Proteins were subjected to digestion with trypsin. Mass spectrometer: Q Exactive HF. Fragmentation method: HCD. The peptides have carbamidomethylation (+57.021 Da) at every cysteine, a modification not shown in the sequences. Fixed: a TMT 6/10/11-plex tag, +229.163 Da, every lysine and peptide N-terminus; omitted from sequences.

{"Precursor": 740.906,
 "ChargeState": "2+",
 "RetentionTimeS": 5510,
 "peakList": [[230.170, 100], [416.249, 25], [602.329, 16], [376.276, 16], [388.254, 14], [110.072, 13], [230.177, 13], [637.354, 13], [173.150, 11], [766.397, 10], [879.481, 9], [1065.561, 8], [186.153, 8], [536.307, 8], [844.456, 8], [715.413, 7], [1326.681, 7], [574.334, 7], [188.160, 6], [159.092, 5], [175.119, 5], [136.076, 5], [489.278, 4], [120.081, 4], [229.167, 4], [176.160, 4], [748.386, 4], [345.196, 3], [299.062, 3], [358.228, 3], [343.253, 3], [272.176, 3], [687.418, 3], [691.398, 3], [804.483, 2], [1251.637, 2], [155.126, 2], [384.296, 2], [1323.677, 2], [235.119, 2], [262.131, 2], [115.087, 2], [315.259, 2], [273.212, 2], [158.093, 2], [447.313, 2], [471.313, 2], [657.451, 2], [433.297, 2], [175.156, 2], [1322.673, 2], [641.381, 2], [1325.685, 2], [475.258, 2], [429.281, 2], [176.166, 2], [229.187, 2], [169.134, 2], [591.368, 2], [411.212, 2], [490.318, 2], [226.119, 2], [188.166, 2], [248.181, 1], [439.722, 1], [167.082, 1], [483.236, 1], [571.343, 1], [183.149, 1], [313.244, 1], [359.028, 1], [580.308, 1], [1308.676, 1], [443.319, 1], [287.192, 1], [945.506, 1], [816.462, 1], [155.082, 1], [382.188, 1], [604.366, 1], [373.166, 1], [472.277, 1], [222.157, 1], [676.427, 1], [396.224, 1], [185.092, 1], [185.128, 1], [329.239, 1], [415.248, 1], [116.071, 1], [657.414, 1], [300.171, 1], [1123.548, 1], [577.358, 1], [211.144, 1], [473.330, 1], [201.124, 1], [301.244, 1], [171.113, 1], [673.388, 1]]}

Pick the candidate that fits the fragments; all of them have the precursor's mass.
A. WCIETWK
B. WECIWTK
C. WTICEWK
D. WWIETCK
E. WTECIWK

D
b and y ions matched to peaks: 3 for A, 3 for B, 4 for C, 11 for D and 3 for E.

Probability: 0.99
Peaks accounted for: 159.092 (imm W) | 230.170 (cleaved tag) | 376.276 (y(1)) | 388.254 (a(1)) | 416.249 (b(1)) | 536.307 (y(2)) | 574.334 (a(2)) | 602.329 (b(2)) | 637.354 (y(3)) | 687.418 (a(3)) | 715.413 (b(3)) | 748.386 (y(4)-H2O) | 766.397 (y(4)) | 816.462 (a(4)) | 844.456 (b(4)) | 879.481 (y(5)) | 945.506 (b(5)) | 1065.561 (y(6))